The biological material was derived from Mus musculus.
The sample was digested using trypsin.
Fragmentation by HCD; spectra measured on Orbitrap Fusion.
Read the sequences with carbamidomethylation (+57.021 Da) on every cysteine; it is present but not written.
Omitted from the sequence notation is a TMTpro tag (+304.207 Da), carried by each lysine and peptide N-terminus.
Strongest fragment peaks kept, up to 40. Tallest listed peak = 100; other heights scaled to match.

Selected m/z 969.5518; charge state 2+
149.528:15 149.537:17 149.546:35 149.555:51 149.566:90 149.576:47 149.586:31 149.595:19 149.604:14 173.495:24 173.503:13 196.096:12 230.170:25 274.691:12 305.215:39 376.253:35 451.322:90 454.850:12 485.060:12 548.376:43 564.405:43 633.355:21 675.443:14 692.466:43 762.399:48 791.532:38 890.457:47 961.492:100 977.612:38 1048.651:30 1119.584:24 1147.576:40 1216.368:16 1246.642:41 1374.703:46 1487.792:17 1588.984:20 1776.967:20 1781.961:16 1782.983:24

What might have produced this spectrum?
AQEEQAWVQLK (secure, 99%)

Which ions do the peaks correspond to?
- 305.215: whole tag
- 376.253: b1
- 451.322: y1
- 564.405: y2
- 633.355: b3
- 675.443: y3-NH3
- 692.466: y3
- 762.399: b4
- 791.532: y4
- 890.457: b5
- 961.492: b6
- 977.612: y5
- 1048.651: y6
- 1119.584: a7
- 1147.576: b7
- 1246.642: b8
- 1374.703: b9
- 1487.792: b10

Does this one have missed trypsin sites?
Count: 0.

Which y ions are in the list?
y1, y2, y3, y4, y5 and y6.

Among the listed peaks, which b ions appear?
b1, b3, b4, b5, b6, b7, b8, b9 and b10.